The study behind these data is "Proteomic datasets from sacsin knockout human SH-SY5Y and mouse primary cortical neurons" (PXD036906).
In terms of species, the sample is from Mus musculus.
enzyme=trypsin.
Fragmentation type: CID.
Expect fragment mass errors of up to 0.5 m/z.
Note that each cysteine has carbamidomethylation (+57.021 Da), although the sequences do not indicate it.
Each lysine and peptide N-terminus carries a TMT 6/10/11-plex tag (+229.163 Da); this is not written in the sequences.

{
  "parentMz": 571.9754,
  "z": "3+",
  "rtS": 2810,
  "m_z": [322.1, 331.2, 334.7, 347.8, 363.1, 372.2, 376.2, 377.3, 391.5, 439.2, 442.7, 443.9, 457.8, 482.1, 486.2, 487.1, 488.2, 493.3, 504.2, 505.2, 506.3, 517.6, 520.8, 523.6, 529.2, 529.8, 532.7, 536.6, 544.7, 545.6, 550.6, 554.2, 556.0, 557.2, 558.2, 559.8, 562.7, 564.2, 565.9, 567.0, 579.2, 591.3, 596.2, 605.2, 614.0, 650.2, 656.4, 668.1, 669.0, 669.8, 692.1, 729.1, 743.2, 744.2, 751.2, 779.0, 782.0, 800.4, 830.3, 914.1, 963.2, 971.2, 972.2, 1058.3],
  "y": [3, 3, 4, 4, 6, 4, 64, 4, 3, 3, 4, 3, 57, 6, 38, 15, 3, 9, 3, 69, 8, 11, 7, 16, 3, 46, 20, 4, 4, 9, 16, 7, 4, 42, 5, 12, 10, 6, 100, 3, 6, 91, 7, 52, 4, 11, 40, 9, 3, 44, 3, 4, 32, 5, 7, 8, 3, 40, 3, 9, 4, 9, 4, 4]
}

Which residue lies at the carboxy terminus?
Lysine (K)

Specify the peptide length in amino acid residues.
Residues: 11.

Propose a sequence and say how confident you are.
TPEVSGYT[Dehydrated]YEK
Certainty: 90%
Competing matches: none

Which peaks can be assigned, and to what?
331.2 -> b1+, 372.2 -> b5++, 376.2 -> y1+, 377.3 -> y1+ isotope, 457.8 -> y5++, 482.1 -> b7++, 486.2 -> y6++, 505.2 -> y2+, 506.3 -> y2+ isotope, 523.6 -> b8++, 529.2 -> a3+, 529.8 -> y7++, 557.2 -> b3+, 558.2 -> b3+ isotope, 565.9 -> parent-H2O+++, 579.2 -> y8++, 605.2 -> b9++, 650.2 -> y3-H2O+, 656.4 -> b4+, 668.1 -> y3+, 669.0 -> y3+ isotope, 669.8 -> b10++, 743.2 -> b5+, 744.2 -> b5+ isotope, 800.4 -> b6+, 914.1 -> y5+, 971.2 -> y6+, 972.2 -> y6+ isotope